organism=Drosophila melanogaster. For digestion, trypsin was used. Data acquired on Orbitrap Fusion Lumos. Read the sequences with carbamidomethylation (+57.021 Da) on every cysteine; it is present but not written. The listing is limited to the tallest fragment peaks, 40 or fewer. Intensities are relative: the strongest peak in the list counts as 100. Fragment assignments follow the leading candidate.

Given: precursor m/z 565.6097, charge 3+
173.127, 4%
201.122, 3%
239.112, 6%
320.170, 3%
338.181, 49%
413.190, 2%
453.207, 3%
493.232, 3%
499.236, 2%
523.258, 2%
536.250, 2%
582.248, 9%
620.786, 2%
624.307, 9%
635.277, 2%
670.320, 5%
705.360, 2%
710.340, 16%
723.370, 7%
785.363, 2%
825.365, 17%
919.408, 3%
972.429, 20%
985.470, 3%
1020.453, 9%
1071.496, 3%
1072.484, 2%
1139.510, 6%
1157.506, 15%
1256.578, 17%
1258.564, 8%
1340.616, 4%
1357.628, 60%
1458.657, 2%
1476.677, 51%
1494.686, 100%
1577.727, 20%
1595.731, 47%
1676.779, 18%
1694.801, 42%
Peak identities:
- 173.127: a2
- 201.122: b2
- 239.112: internal TH
- 320.170: b3-H2O
- 338.181: b3
- 413.190: y6 2+
- 453.207: y3
- 493.232: b9 2+
- 536.250: y8 2+
- 582.248: y4
- 624.307: b6
- 670.320: b12-H2O 2+
- 705.360: b7-H2O
- 710.340: y5
- 723.370: b7
- 825.365: y6
- 972.429: y7
- 985.470: b9
- 1071.496: y8
- 1256.578: y10
- 1340.616: b12-NH3
- 1357.628: b12
- 1476.677: y12-H2O
- 1494.686: y12
- 1577.727: y13-H2O
- 1595.731: y13
- 1694.801: prec
Best candidate: VTHTGQVFDKEDYR (very strong)
Modified residues: none
Calculated monoisotopic mass: 1693.8060 Da
Mass error: +0.7 ppm
Matched intensity: 88%
Source protein: NADH dehydrogenase [ubiquinone] iron-sulfur protein 6, mitochondrial (ND-13A, Q9VMU0)
Protein positions: 39-52
Organism: Drosophila melanogaster
Measured neutral mass: 1693.807 Da
Order not fixed by the main ion series: G5-Q6, Y13-R14